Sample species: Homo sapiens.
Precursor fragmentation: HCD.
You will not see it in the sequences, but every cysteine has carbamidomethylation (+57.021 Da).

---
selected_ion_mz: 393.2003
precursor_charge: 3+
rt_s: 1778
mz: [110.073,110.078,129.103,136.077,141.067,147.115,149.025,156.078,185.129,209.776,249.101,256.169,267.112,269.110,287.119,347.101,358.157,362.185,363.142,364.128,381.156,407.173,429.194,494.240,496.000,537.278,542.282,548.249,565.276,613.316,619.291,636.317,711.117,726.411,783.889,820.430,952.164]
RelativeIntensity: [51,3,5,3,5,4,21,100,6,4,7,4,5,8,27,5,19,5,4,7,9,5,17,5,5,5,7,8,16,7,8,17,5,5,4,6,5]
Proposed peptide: ANEHLALAAMH
Probability correct: 0.99
Modified residues: none
Chemical formula: C50H80N16O15S
Calculated mass: 1176.5710 Da
Error: +6.9 ppm
Backbone bonds with an ion: 6 of 10
Protein match: Probable oxidoreductase PXDNL (PXDNL, A1KZ92)
Location: 961-971
Organism: Homo sapiens
Order not shown by the fragments: A1-L5
Annotation: y1 = 156.078, imm. H = 110.073, y2 = 287.119, y3 = 358.157, b6 = 636.317, y4 = 429.194, b5 = 565.276, internal NEH = 381.156, b6-NH3 = 619.291, b5-NH3 = 548.249, y2-H2O = 269.110, y6 = 613.316, y5 = 542.282, internal EH-H2O = 249.101, internal LA = 185.129, b8 = 820.430, internal NEHL = 494.240, internal EH = 267.112, a5 = 537.278, internal NEH-H2O = 363.142, internal ALA = 256.169